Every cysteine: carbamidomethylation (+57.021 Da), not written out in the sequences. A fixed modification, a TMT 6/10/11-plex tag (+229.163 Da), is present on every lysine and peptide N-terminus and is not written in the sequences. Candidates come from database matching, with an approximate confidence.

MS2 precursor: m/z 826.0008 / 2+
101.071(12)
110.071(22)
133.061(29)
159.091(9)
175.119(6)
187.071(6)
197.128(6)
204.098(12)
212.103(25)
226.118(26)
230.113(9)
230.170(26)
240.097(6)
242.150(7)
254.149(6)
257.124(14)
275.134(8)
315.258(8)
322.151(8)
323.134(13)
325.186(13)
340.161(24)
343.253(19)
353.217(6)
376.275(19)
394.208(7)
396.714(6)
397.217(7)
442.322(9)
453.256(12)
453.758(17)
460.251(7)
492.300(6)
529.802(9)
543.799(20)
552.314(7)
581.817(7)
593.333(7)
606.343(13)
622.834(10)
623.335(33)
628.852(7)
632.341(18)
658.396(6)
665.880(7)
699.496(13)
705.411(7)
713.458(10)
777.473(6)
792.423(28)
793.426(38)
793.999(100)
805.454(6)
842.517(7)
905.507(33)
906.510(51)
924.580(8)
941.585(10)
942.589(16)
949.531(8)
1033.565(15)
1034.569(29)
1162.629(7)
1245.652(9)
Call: IVSEFM[Oxidation]PLLK
Confidence in the match: good
Mods: oxidation on M6
Chemical formula: C72[13C]8H133N13[15N]2O19S
Theoretical neutral mass: 1649.9832 Da
Mass error: +2.3 ppm
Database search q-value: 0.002
Observed mass: 1649.987 Da
Peptide ends: one end was not made by the enzyme
Order taken from the database: S3-E4, F5-M6, P7-L8
Assignments: tag ion = 230.17, a1 = 315.26, b1 = 343.25, y1 = 376.28, b2 = 442.32, b4 = 658.40, y4 = 699.50, p-64^2 = 794.00, b8 = 1162.63

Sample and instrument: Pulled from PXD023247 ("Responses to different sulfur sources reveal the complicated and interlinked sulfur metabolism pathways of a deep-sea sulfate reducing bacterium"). The sample was prepared from Oceanidesulfovibrio marinus. Proteolysis: trypsin. The mass spectrometer used was Q Exactive Plus, with HCD as the fragmentation method.